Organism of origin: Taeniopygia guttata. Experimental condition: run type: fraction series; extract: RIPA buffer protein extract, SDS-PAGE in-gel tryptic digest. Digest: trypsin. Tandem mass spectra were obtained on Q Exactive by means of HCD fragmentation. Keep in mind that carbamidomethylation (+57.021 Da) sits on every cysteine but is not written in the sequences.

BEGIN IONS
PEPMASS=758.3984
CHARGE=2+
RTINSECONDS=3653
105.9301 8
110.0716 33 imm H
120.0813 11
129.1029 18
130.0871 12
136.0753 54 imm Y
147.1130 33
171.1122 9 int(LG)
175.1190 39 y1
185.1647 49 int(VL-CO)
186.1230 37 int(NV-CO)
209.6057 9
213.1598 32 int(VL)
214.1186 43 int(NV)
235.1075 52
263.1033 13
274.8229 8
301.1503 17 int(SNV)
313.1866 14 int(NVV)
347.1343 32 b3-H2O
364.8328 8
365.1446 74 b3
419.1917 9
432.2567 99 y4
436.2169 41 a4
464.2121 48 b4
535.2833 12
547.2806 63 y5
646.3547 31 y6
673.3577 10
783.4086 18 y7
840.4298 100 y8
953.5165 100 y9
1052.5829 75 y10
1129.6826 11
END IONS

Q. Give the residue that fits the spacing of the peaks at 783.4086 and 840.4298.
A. They sit 57.0212 apart, and that matches glycine (G) (residue mass 57.0215).

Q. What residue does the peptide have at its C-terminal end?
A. That is arginine (R).

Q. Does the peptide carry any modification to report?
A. Yes, as follows: deamidation on N10.

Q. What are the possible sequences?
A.
1) YSNVVLGHVN[Deamidated]GTVR - secure

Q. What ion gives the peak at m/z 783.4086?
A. It is y7 at m/z 783.4086: the last 7 residues (HVNGTVR), charge 1+.